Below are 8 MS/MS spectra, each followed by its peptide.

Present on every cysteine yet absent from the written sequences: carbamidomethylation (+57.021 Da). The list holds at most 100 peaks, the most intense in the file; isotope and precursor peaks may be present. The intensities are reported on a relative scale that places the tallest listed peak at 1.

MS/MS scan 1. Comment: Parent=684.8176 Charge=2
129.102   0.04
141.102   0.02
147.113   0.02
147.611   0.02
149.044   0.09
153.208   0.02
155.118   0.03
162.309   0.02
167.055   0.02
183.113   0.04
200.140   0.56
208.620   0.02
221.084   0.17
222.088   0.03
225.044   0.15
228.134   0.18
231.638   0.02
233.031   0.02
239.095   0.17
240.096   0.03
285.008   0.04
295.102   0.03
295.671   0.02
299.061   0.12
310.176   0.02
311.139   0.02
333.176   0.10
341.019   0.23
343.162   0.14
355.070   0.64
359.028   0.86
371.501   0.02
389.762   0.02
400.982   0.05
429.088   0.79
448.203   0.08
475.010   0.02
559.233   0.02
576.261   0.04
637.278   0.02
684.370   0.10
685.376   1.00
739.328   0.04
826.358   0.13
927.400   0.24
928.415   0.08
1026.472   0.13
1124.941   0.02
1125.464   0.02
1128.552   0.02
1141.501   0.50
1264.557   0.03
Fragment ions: 129.10: y1-18, 147.11: y1, 200.14: a2, 228.13: b2, 333.18: y3, 343.16: b3, 448.20: y4, 559.23: y5-17, 576.26: y5, 739.33: y6, 826.36: y7, 927.40: y8, 1026.47: y9, 1141.50: y10
Rank 1: NIDVTSYQN(+0.98)GEK - 0.99
Calculated mass: 1367.6205 Da; Backbone bonds with an ion: 9 of 11

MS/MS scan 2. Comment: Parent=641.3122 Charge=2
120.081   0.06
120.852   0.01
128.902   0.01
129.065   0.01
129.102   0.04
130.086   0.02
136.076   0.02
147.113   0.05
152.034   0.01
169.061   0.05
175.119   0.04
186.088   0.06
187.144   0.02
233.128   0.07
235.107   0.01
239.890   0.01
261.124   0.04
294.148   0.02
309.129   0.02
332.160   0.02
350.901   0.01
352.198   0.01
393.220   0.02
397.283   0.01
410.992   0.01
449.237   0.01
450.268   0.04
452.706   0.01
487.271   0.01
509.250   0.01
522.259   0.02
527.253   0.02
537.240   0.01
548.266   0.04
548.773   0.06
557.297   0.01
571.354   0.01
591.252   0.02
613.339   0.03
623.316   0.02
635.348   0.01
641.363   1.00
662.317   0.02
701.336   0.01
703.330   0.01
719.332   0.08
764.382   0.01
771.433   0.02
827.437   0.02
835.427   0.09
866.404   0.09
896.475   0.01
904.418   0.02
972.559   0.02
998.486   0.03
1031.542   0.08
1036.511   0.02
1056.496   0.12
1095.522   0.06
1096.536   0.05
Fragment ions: 129.10: y1-18, 130.09: y1-17, 136.08: Y immonium, 147.11: y1, 169.06: b2-17, 186.09: b2, 294.15: y2, 332.16: internal PYA, 393.22: y3, 522.26: y4, 548.27: y9^2, 548.77: y9^2+i, 635.35: y5, 703.33: internal PYAEIE, 764.38: y6, 835.43: y7, 998.49: y8, 1031.54: y9-64, 1095.52: y9
Rank 1: GQPYAEIEVM(+15.99)K with an M+1 precursor - 0.99
Calculated mass: 1279.6118 Da; Backbone bonds with an ion: 9 of 10

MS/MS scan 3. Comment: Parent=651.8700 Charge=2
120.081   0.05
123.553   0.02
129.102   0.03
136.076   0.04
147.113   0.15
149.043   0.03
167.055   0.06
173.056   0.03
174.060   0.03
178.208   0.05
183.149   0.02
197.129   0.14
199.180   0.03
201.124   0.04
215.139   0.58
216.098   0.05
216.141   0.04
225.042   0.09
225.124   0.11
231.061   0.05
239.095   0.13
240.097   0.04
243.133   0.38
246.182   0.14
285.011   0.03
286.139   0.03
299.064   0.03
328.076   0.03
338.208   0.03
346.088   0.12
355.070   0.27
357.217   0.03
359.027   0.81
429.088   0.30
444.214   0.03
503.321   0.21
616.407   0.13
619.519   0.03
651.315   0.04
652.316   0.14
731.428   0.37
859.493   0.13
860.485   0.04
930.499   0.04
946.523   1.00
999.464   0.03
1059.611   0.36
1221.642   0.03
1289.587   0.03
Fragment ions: 129.10: y1-18, 147.11: y1, 201.12: internal LS, 215.14: a2, 216.10: internal SQ, 216.14: a2+i, 225.12: b2-18, 243.13: b2, 246.18: y2, 286.14: internal DIG, 338.21: b3-18, 357.22: y7-18^2, 444.21: internal LSQD, 503.32: y5, 616.41: y6, 731.43: y7, 859.49: y8, 946.52: y9, 1059.61: y10
Rank 1: ELLSQDIGSIVK with an M+1 precursor - 0.99
Calculated mass: 1300.7238 Da; Backbone bonds with an ion: 8 of 11

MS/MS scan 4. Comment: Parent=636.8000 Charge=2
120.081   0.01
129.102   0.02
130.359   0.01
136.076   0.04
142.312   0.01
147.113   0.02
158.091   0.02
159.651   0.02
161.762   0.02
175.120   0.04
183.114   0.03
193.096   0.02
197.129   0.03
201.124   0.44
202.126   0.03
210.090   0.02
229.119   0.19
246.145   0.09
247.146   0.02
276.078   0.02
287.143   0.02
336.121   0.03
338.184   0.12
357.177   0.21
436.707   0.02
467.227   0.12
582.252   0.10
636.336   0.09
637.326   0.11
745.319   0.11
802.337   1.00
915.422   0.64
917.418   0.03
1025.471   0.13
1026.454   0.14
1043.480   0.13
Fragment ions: 136.08: Y immonium, 158.09: y1-17, 175.12: y1, 201.12: a2, 202.13: a2+i, 229.12: b2, 336.12: internal GYD, 338.18: y2, 357.18: b3, 467.23: y3, 582.25: y4, 745.32: y5, 802.34: y6, 915.42: y7, 1025.47: y8-18, 1026.45: y8-17, 1043.48: y8
Rank 1: DLQIGYDEYR with an M+1 precursor - 0.99
Calculated mass: 1270.5830 Da; Backbone bonds with an ion: 8 of 9

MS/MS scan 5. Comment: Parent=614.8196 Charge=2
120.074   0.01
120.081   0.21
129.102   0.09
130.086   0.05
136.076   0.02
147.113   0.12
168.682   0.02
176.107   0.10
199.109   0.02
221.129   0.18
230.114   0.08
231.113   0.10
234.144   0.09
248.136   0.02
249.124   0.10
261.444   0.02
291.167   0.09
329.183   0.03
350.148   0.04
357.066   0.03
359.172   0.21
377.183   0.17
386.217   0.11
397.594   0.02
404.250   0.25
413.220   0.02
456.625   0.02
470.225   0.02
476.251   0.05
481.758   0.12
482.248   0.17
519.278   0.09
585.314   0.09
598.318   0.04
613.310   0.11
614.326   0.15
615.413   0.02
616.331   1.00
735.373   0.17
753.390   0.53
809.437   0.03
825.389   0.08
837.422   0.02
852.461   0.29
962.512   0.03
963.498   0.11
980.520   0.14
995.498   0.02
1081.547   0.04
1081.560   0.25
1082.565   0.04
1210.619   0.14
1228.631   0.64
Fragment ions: 120.08: F immonium, 129.10: y1-18, 130.09: y1-17, 147.11: y1, 221.13: a2, 230.11: internal TQ, 231.11: b2-18, 234.14: y2, 249.12: b2, 291.17: y3, 329.18: internal TQV, 350.15: internal HPD, 359.17: b3-18, 377.18: b3, 404.25: y4, 470.23: internal PDLGS, 476.25: b4, 481.76: y9-18^2, 482.25: y9-17^2, 519.28: y5, 598.32: y6-18, 735.37: y7-18, 753.39: y7, 825.39: b7, 852.46: y8, 962.51: y9-18, 963.50: y9-17, 980.52: y9, 995.50: b9, 1081.56: y10, 1082.57: y10+i, 1228.63: p
Rank 1: FTQVHPDLGSK - 0.99
Calculated mass: 1227.6248 Da; Backbone bonds with an ion: 9 of 10; Peptide ends: one end was not made by the enzyme

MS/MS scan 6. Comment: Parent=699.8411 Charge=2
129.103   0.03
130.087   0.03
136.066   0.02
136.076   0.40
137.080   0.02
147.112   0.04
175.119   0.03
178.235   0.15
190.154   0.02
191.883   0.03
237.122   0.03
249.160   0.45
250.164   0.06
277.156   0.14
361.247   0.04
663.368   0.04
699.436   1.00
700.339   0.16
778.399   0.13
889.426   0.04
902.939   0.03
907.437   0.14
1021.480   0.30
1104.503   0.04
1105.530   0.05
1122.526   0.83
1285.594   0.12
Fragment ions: 129.10: y1-18, 130.09: y1-17, 136.08: Y immonium, 137.08: Y immonium+i, 147.11: y1, 249.16: a2, 250.16: a2+i, 277.16: b2, 361.25: y3, 663.37: y6, 778.40: y7, 889.43: y8-18, 907.44: y8, 1021.48: y9, 1104.50: y10-18, 1122.53: y10, 1285.59: y11
Rank 1: IYTNEN(+0.98)NTSTLK - 0.95
Calculated mass: 1397.6674 Da; Backbone bonds with an ion: 8 of 11

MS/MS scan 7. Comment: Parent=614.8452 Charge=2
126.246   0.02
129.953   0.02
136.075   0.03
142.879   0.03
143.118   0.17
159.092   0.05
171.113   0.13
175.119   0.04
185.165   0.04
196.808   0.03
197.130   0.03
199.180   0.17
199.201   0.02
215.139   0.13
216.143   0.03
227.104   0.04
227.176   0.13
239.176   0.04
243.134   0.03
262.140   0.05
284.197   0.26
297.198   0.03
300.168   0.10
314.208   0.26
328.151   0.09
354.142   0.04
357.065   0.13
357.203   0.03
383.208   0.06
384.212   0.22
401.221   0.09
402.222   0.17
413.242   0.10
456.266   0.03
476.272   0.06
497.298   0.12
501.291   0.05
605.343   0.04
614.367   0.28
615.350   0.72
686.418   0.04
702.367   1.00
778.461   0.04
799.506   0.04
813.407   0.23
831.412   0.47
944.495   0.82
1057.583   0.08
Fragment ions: 143.12: a2, 171.11: b2, 197.13: internal TI-18, 199.18: internal LI-28, 215.14: internal TI, 216.14: internal TI+i, 227.10: internal EP, 227.18: internal LI, 243.13: internal IE, 262.14: y2, 284.20: b3, 328.15: internal PET, 476.27: y4, 605.34: p-18^2, 702.37: y6, 813.41: y7-18, 831.41: y7, 944.50: y8, 1057.58: y9
Rank 1: GLIIEPETIDK with an M+1 precursor - 0.99
Calculated mass: 1226.6758 Da; Backbone bonds with an ion: 6 of 10

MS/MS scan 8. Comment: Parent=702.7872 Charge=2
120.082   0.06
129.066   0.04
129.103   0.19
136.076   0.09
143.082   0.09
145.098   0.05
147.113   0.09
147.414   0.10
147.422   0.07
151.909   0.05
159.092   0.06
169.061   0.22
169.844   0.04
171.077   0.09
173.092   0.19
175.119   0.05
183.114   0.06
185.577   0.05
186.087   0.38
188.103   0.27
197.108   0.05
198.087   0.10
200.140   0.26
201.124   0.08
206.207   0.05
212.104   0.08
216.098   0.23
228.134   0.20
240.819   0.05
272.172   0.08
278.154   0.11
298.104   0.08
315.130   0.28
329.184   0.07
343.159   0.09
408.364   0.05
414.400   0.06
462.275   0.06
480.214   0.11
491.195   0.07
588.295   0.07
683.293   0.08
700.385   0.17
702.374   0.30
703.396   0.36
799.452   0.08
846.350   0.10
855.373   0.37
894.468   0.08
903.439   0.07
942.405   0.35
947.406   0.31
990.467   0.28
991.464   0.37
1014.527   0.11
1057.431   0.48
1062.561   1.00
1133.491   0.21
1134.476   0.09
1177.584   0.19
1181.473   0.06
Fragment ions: 120.08: F immonium, 129.10: y1-18, 147.11: y1, 188.10: a2, 198.09: b2-18, 216.10: b2, 480.21: y4, 491.20: internal PFMD, 855.37: y7, 942.41: y8, 1057.43: y9
Rank 1: NTMDSPFMDMSK with an M+1 precursor - 0.99
Calculated mass: 1402.5567 Da; Backbone bonds with an ion: 6 of 11

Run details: The study covers Spodoptera frugiperda and Trichoplusia ni. Digested with trypsin. Charge deconvolution was applied to those fragments whose charge was readable.